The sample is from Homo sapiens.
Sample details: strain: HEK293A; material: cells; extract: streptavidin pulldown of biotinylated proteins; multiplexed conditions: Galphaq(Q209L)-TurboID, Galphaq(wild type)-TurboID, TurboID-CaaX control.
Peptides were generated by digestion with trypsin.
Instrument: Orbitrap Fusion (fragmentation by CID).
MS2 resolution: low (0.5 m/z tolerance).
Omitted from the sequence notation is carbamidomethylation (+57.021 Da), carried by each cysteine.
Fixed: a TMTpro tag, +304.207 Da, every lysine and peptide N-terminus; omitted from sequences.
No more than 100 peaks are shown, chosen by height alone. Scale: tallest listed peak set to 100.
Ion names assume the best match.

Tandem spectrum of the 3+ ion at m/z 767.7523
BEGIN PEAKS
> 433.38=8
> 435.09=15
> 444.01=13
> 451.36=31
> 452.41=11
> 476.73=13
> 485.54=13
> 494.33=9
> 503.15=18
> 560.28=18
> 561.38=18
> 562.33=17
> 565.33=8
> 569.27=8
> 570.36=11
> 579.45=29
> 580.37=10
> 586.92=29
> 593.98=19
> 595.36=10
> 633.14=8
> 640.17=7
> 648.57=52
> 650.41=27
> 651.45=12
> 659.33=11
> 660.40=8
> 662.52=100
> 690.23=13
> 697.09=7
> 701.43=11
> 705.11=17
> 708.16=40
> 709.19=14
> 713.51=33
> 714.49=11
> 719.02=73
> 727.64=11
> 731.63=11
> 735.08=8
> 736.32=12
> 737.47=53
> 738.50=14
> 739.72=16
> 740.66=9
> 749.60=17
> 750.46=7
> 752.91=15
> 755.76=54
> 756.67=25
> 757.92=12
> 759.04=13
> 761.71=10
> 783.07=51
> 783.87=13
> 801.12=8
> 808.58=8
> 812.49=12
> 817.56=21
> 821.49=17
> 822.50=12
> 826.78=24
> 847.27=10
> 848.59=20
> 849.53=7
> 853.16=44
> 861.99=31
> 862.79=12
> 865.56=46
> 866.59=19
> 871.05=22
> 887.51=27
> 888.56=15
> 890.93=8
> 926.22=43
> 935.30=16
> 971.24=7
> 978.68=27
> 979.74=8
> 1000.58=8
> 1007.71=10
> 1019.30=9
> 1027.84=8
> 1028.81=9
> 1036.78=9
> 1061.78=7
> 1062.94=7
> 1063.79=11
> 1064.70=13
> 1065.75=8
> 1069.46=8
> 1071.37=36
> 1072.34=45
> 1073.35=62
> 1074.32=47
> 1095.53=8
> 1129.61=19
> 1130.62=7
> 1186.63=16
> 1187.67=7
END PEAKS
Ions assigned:
y1 +K	451.36
y2 +Q	579.45
y3 +A	650.41
y4 +S	737.47
y5 +Q	865.56
y6 +L	978.68
y8^2+ +GH	586.92
y10^2+ +LE	708.16
y12^2+ +AD	801.12
y14^2+ +HM	935.30
b2 +QH	570.36
b3 +M	701.43
b5 +AD	887.51
b6 +L	1000.58
b7 +E	1129.61
b7^2+	565.33
b8 +G	1186.63
b8^2+	593.98
b9^2+ +H	662.52
b10^2+ +L	719.02
b11^2+ +Q	783.07
b13^2+ +SA	861.99
b14^2+ +Q	926.22
b13-H2O^2+	853.16
y1 isotope	452.41
y2 isotope	580.37
y4 isotope	738.50
b5 isotope	888.56
y6 isotope	979.74
b7 isotope	1130.62
b8 isotope	1187.67
Leading candidate: QHMADLEGHLQSAQK (confidence 0.99)
Modified residues: only the fixed ones
Formula: C86[13C]14H163N25[15N]4O30S
Precursor error: +6.9 ppm
Share of listed intensity explained: 44%
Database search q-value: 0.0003
Source protein: Golgin subfamily A member 3 (GOLGA3, Q08378)
Residues: 913-927
Species: Homo sapiens